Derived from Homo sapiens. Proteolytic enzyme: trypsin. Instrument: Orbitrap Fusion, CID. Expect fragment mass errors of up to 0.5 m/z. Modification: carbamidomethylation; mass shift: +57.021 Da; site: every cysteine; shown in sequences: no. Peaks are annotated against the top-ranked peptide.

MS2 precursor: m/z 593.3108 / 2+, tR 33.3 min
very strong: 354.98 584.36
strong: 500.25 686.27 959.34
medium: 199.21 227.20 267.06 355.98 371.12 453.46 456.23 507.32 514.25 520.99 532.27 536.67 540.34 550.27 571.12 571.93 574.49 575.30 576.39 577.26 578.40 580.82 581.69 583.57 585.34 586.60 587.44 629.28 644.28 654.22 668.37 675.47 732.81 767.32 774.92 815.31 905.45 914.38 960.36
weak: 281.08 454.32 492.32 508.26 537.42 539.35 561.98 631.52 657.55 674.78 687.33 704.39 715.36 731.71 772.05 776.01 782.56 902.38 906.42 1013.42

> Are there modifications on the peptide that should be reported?
Yes. Modification list: a heavy SILAC label on R11.

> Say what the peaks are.
629.28 → y(5)
815.31 → y(7) +EG
902.38 → y(8) +S
959.34 → y(9) +G
536.67 → y(10)++ +L
227.20 → b(2) +IL
371.12 → b(4) +GS
539.35 → b(6)-H2O
199.21 → a(2)
500.25 → y(4) or b(5)
686.27 → y(6) or b(7)
584.36 → parent-H2O++
960.36 → y(9) isotope

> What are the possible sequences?
ILGSEGEPAFR(+10.01), high

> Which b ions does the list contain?
b2 and b4.

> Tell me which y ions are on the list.
y5, y7, y8, y9 and y10.

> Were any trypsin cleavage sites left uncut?
Zero.

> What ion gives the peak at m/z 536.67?
m/z 536.67 is labelled y(10)++, which refers to the last 10 residues (LGSEGEPAFR), charge 2+.